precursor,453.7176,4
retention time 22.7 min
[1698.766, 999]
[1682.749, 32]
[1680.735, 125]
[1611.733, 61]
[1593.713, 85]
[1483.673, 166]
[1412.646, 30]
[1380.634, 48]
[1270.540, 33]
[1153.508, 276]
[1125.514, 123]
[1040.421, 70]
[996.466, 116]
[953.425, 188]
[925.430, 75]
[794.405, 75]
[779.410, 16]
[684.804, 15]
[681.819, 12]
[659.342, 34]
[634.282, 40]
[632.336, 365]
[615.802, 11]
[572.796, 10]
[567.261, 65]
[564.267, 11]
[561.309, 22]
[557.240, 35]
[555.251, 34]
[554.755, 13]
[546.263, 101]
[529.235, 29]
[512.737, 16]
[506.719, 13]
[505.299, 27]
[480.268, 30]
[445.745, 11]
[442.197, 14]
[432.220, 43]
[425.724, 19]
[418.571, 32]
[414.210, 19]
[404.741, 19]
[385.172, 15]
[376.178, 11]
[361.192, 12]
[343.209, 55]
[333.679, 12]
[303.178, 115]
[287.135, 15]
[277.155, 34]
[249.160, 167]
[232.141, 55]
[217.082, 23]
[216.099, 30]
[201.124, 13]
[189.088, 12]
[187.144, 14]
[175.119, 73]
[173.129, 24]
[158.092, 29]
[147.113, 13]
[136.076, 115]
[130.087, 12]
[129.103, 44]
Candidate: unassigned
Measured neutral mass: 1810.841 Da

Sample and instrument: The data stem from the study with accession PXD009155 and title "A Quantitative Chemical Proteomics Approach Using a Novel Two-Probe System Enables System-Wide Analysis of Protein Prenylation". Species listed for the study: Homo sapiens and Mus musculus. The digesting enzyme was trypsin. Data acquired on Q Exactive.